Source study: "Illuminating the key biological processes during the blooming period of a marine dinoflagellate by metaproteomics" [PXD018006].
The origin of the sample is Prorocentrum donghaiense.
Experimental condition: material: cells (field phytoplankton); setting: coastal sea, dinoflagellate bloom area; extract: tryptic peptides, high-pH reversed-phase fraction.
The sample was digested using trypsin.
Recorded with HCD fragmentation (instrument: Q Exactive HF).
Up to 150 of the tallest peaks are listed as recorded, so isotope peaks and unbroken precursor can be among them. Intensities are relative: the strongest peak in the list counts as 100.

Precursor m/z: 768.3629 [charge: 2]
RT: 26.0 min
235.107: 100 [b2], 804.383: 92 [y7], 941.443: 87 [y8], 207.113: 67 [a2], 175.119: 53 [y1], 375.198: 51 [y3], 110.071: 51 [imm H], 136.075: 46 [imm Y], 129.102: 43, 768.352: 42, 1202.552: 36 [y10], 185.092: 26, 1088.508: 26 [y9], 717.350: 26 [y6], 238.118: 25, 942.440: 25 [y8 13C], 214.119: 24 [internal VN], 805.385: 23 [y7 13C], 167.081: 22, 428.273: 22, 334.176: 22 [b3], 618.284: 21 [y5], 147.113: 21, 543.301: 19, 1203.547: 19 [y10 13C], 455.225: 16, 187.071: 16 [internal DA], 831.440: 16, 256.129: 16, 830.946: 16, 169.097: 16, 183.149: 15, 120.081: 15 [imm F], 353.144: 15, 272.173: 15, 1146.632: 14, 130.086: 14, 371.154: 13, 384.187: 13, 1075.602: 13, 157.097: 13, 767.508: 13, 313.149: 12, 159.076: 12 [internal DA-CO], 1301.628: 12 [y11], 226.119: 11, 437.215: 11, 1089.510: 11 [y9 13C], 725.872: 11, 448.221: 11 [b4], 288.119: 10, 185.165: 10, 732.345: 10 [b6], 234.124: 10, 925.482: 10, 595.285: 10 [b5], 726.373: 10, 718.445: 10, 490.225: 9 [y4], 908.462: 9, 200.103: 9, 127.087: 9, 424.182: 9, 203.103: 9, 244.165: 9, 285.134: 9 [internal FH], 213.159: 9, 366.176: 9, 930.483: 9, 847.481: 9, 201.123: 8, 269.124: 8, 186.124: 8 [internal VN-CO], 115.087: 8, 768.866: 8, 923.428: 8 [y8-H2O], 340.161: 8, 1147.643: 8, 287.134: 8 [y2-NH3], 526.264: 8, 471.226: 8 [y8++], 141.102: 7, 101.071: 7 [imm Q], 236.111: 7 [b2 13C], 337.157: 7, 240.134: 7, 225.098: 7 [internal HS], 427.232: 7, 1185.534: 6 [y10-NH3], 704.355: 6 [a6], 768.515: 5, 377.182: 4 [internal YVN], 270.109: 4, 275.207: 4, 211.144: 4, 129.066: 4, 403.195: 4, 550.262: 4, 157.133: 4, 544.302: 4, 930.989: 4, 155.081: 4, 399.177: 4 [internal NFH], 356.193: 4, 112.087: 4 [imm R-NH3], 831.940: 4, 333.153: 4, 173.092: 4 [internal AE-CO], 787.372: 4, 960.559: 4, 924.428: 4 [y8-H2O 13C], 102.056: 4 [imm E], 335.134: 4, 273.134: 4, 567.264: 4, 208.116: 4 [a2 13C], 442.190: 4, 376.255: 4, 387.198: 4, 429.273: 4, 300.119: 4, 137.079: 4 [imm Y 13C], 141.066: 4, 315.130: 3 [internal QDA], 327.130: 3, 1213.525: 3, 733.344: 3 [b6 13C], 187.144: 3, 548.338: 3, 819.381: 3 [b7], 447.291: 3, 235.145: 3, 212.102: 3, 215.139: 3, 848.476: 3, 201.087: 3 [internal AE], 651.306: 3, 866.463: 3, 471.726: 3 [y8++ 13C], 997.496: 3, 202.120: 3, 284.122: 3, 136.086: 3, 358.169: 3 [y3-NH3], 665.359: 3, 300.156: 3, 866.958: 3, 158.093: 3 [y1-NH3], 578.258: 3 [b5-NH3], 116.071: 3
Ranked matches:
1. AYVNFHSVQDAER (confident)
Molecular formula: C67H98N20O22; Calculated mass: 1534.7165 Da; Intensity explained: 53%; Cleavages seen: 10 of 12; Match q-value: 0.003; Neutral mass: 1534.711 Da; Specificity: one end was not made by the enzyme